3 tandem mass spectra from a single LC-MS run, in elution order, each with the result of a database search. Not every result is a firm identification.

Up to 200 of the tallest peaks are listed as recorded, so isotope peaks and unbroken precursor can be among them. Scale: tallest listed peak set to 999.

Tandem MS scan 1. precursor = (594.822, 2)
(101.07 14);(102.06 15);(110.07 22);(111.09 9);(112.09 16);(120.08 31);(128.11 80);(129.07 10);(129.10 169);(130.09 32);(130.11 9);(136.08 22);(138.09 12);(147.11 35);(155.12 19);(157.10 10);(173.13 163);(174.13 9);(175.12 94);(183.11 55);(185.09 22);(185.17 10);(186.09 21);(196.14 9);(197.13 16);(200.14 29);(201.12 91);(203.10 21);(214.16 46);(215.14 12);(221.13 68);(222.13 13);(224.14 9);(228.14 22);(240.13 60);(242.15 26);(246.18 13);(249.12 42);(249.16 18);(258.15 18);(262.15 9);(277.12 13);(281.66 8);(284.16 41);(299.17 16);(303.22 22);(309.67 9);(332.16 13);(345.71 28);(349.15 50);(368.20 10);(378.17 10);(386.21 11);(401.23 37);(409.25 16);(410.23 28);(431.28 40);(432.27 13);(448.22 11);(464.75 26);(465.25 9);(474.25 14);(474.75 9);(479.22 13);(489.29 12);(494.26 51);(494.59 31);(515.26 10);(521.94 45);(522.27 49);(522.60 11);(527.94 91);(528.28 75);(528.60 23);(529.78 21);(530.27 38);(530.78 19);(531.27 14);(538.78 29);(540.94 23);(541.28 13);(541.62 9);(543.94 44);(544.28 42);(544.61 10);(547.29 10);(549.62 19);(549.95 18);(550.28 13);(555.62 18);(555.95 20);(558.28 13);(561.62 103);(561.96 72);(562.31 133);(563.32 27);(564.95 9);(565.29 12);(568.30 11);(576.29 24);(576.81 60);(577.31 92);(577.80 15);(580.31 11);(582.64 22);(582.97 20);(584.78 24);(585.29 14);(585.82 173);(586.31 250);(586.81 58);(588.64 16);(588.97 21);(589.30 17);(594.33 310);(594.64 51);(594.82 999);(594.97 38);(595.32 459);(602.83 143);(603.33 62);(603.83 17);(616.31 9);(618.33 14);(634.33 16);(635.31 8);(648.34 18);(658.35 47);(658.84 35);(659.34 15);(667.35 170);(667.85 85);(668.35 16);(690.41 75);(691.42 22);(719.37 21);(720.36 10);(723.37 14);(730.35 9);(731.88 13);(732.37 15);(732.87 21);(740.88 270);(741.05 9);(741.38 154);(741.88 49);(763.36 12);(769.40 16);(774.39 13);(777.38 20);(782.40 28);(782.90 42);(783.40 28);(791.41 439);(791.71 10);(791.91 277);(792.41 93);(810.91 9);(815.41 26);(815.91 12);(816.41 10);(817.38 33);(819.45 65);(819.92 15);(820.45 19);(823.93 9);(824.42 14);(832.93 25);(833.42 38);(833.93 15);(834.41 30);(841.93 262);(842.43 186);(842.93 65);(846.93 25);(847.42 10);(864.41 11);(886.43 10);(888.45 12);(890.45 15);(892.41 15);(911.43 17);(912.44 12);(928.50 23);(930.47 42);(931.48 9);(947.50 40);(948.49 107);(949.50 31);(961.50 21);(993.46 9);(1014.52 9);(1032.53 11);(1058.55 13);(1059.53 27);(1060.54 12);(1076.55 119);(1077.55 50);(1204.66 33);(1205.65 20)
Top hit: QILSEEARSR, probability 40%; alternatively none of these, probability 60%
Marked peaks: 101.07 [a1] | 102.06 [imm E] | 112.09 [imm R-NH3] | 175.12 [y1] | 214.16 [a2] | 224.14 [b2-H2O] | 242.15 [b2] | 262.15 [y2] | 309.67 [y5²⁺] | 401.23 [y3-NH3] | 474.25 [y8²⁺] | 474.75 [y8²⁺ 13C] | 489.29 [y4] | 522.27 [y9-NH3²⁺] | 585.82 [p-H2O²⁺] | 586.31 [p-NH3²⁺] | 586.81 [p-NH3²⁺ 13C] | 594.82 [p²⁺] | 595.32 [p²⁺ 13C] | 618.33 [y5] | 730.35 [y6-NH3] | 817.38 [y7-NH3] | 834.41 [y7] | 930.47 [y8-NH3] | 931.48 [y8-NH3 13C] | 947.50 [y8] | 1014.52 [b9]
Probable second peptide in the scan: VTTFEKQEEKMQKR, charge 3, m/z 594.65; its peaks: 201.12 [b2] | 303.22 [y2] | 562.31 [y4] | 690.41 [y5] | 819.45 [y6] | 948.49 [y7] | 1076.55 [y8]

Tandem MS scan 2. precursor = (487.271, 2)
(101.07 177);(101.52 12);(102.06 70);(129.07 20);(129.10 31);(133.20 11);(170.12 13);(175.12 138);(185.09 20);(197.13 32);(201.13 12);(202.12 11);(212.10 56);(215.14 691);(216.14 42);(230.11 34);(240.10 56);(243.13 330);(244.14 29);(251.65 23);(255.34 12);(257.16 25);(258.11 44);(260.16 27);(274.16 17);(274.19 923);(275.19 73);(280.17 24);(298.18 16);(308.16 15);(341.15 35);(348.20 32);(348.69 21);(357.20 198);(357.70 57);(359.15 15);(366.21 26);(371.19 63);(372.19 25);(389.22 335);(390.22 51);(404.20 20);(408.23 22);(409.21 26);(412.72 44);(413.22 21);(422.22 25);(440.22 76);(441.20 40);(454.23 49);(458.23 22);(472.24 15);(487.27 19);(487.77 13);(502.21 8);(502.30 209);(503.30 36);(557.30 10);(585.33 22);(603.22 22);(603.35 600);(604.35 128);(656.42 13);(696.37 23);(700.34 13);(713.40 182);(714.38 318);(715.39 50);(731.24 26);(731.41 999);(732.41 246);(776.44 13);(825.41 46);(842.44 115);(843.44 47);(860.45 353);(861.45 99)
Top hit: LEQTIDVR, probability 99%
Chemical formula: C41H72N12O15
Backbone bonds with an ion: 7 of 7
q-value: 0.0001
Organism: Methanococcus maripaludis
Residues whose order the peaks leave open: none
Marked peaks: 101.07 [imm Q] | 102.06 [imm E] | 175.12 [y1] | 212.10 [internal QT-H2O] | 215.14 [a2] | 216.14 [a2 13C] | 230.11 [internal QT] | 240.10 [internal EQ-H2O] | 243.13 [b2] | 244.14 [b2 13C] | 251.65 [y4²⁺] | 257.16 [y2-NH3] | 258.11 [internal EQ] | 274.19 [y2] | 275.19 [y2 13C] | 357.20 [y6-H2O²⁺] | 357.70 [y6-H2O²⁺ 13C] | 366.21 [y6²⁺] | 371.19 [b3] | 372.19 [y3-NH3] | 389.22 [y3] | 390.22 [y3 13C] | 422.22 [y7-NH3²⁺] | 454.23 [b4-H2O] | 458.23 [internal QTID] | 472.24 [b4] | 487.27 [p²⁺] | 487.77 [p²⁺ 13C] | 502.30 [y4] | 503.30 [y4 13C] | 603.35 [y5] | 604.35 [y5 13C] | 713.40 [y6-H2O] | 714.38 [y6-NH3] | 715.39 [y6-NH3 13C] | 731.41 [y6] | 732.41 [y6 13C] | 842.44 [y7-H2O] | 843.44 [y7-H2O 13C] | 860.45 [y7] | 861.45 [y7 13C]

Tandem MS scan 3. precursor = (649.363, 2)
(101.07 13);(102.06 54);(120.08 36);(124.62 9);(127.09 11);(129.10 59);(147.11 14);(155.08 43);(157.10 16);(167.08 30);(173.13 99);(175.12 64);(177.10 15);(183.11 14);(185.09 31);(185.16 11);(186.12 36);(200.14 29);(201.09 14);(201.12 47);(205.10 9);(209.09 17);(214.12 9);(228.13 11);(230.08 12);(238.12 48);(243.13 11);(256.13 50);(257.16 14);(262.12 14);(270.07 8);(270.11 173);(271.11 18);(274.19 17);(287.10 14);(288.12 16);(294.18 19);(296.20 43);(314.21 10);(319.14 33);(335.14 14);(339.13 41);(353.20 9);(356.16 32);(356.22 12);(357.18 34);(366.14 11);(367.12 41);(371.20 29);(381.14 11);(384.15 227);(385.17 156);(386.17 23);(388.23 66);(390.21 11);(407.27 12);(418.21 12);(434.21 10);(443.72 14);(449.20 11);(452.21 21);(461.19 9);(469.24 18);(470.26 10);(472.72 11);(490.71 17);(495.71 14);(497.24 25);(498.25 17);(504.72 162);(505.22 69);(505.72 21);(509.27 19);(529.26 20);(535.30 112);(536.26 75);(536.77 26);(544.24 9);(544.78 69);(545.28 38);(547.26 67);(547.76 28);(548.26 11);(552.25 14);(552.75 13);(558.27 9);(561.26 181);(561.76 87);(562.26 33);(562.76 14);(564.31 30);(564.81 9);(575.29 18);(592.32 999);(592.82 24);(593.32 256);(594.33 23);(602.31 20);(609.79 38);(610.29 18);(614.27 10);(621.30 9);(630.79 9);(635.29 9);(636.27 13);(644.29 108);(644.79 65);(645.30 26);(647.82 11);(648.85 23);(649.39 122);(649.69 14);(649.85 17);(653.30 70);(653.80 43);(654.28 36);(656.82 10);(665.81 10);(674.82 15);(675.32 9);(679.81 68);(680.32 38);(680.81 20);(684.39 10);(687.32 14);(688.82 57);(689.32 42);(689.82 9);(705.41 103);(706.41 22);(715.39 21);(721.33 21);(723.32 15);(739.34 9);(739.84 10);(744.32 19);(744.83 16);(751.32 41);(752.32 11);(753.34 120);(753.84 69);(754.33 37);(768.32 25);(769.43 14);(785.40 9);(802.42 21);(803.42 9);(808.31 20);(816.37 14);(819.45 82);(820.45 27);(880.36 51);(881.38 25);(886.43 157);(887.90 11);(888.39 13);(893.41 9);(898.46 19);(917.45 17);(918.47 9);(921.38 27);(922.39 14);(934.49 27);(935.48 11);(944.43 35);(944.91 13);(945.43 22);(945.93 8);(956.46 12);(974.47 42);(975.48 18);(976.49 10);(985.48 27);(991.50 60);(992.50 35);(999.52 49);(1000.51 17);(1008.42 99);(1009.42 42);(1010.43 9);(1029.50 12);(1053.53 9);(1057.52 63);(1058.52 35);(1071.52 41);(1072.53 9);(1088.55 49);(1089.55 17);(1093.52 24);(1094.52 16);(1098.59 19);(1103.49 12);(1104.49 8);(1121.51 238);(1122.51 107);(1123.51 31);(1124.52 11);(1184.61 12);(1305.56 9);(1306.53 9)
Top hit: IGKTEFINTFK, probability 90%
Chemical formula: C61H96N14O17
Backbone bonds with an ion: 8 of 10
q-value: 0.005
Organism: Methanococcus maripaludis
Residues whose order the peaks leave open: F6-I7, N8-T9
Marked peaks: 102.06 [imm E] | 120.08 [imm F] | 129.10 [y1-H2O] | 147.11 [y1] | 294.18 [y2] | 509.27 [y4] | 564.31 [y9²⁺] | 564.81 [y9²⁺ 13C] | 769.43 [y6] | 898.46 [y7] | 999.52 [y8] | 1184.61 [y10]
Probable second peptide in the scan: TVEM[+15.9949]HHEQLPSAEPGDNIGFNVR, charge 4, m/z 649.06; its peaks: 175.12 [y1] | 201.12 [b2] | 274.19 [y2] | 388.23 [y3] | 535.30 [y4] | 592.32 [y5] | 614.27 [b5] | 705.41 [y6] | 751.32 [b6] | 819.45 [y7] | 991.50 [y9] | 1008.42 [b8] | 1088.55 [y10] | 1121.51 [b9]

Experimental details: The study's record names Nitratidesulfovibrio vulgaris str. Hildenborough and Methanococcus maripaludis S2. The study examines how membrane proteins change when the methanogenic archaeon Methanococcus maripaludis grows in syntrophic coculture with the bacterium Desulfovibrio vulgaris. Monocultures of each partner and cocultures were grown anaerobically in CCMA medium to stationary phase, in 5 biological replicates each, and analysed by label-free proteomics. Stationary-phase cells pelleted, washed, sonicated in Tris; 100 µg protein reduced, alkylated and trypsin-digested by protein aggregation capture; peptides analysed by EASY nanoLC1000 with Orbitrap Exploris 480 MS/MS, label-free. Recorded for this sample: treatment: monoculture; material: whole cells; medium: CCMA medium, anaerobic, 37 °C; time: stationary phase. Peptides were generated by digestion with trypsin. The mass spectrometer used was Orbitrap Exploris 480, with HCD as the fragmentation method.